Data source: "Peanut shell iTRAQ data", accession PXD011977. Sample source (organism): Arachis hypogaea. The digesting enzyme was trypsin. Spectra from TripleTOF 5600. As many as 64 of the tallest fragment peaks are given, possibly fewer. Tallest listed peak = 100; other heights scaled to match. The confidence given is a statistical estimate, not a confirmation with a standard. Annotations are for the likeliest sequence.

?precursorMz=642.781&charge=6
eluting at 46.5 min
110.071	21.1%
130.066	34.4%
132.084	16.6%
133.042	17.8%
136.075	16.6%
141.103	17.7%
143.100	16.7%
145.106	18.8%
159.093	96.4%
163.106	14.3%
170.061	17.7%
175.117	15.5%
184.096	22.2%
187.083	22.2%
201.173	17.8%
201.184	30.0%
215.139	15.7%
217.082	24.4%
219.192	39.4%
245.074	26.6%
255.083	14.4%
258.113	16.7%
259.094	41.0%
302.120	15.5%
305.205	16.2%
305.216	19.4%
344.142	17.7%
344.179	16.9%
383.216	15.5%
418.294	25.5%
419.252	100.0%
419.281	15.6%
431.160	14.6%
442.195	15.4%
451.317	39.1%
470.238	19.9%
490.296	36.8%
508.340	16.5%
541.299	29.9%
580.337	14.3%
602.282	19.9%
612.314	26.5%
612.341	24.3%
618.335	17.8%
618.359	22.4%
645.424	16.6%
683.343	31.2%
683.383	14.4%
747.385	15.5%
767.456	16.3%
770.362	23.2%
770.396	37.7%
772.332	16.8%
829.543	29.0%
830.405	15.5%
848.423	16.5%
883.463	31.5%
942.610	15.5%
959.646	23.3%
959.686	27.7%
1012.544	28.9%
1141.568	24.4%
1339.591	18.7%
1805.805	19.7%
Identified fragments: 110.071 = imm. H, 133.042 = imm. C(cam), 159.093 = imm. W, 175.117 = y1, 344.142 = int DEV, 383.216 = y3, 419.252 = b1, 442.195 = int PASGE, 470.238 = y4, 490.296 = b2, 612.314 = y6, 618.359 = b3, 747.385 = b4, 770.396 = y8, 883.463 = y9, 1141.568 = y11, 1339.591 = b9
Sequence: [iTRAQ8plex]-NAQETC[Carbamidomethyl]SEDPASGEC[Carbamidomethyl]VAAWDEVEELSAAASHAR 0.90
Intensity explained: 35% | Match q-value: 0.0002 | Neutral mass: 3850.642 Da